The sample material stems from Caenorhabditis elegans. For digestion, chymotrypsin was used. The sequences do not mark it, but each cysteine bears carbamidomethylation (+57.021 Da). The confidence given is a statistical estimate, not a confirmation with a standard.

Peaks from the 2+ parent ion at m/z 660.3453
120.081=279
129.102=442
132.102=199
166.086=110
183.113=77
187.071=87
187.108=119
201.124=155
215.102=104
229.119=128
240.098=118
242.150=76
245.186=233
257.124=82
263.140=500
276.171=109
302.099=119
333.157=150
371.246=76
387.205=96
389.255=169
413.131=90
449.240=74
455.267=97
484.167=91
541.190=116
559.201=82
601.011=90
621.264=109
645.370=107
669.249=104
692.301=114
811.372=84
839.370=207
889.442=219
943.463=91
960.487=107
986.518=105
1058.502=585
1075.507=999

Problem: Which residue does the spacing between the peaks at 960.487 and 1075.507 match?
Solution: Measured gap 115.020 versus residue mass 115.027: a match to aspartate (D).

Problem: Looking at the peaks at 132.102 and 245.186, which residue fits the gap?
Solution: gap=113.084; residue=leucine or isoleucine (L/I); residue mass=113.084

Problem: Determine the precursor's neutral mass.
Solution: First m/z − 1.00728, then × 2: 1318.676 Da.

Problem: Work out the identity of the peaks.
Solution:
y(1) 132.10
y(2) 245.19
b(2) 276.17
b(3) 389.26
b(5) 645.37
b(7) 889.44
b(8) 960.49
b(9) 1075.51
b(3)-H2O 371.25
internal-DAD 302.10
imm. F 120.08

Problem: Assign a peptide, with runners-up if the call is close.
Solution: KFLQQEDADLL - 0.99

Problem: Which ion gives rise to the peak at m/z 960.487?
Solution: m/z 960.487 is labelled b(8), which refers to the first 8 residues (KFLQQEDA), charge 1+.

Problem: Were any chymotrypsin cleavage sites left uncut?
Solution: Uncut after F2, L3 and L10; total 3.